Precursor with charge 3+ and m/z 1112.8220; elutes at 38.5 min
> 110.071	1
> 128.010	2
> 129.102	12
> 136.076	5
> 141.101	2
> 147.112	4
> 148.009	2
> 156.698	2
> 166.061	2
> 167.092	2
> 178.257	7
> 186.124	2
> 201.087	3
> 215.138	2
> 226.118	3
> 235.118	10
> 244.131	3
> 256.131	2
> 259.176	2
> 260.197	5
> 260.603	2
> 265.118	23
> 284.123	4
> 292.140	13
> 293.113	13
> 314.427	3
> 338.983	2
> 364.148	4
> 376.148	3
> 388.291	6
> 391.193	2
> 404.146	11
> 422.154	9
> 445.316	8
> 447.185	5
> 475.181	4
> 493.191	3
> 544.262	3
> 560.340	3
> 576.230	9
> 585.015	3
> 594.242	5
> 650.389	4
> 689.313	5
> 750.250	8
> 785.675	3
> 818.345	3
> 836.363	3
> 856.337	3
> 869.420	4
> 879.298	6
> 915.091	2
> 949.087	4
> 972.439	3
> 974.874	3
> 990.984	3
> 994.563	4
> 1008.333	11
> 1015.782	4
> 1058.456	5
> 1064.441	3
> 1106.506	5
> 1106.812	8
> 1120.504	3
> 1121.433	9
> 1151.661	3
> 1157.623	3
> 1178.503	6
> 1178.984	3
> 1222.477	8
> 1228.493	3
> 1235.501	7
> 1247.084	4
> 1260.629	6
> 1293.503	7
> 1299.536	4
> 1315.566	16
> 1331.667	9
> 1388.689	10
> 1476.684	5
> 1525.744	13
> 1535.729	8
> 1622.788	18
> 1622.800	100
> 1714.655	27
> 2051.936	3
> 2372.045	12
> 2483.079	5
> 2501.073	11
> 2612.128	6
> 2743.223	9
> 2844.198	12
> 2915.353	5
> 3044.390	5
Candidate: EYEATLEEC[+57.0215]C[+57.0215]AKDDPHAC[+57.0215]YSTVFDK[+57.0215]LK, probability 35%; or EYEATLEEC[+57.0215]C[+57.0215]AKDDPHAC[+57.0215]YSTVFD[+57.0215]KLK, probability 25%; or EYEATLEEC[+57.0215]C[+57.0215]AKDDPH[+57.0215]AC[+57.0215]YSTVFDKLK, probability 5%
Same sequence; the site is what is uncertain.
Peak identities for the leading candidate: y1 = 147.112 | y2 = 260.197 | y3 = 445.316 | y4 = 560.340 | y8 = 994.563 | y9 = 1157.623 | y11 = 1388.689 | y12 = 1525.744 | y13 = 1622.800 | y14++ = 869.420 | y16++ = 990.984 | y18++ = 1106.506 | y19 = 2372.045 | y20 = 2501.073 | y21++ = 1315.566 | y22 = 2743.223 | y24+++ = 972.439 | y25 = 3044.390 | b2 = 293.113 | b3 = 422.154 | b4 = 493.191 | b5 = 594.242 | b7 = 836.363 | b14 = 1714.655 | b16++ = 974.874 | y1-H2O = 129.102 | y20-H2O = 2483.079 | y21-H2O = 2612.128 | b3-H2O = 404.146 | b4-H2O = 475.181 | b5-H2O = 576.230 | b6-H2O = 689.313 | b7-H2O = 818.345 | a2 = 265.118 | p-H2O+++ = 1106.812 | EA internal = 201.087 | TL internal = 215.138 | PH internal = 235.118 | KD internal = 244.131 | YEA internal = 364.148 | Imm-H = 110.071 | Imm-Y = 136.076

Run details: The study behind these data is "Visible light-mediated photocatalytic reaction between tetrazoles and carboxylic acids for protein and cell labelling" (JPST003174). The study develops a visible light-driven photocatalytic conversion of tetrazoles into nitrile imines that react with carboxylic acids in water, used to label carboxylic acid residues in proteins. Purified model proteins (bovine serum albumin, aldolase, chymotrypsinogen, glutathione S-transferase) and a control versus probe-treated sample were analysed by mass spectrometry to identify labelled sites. Conditions of this sample: material: bovine serum albumin protein. Proteolysis: trypsin. Frag. method: HCD.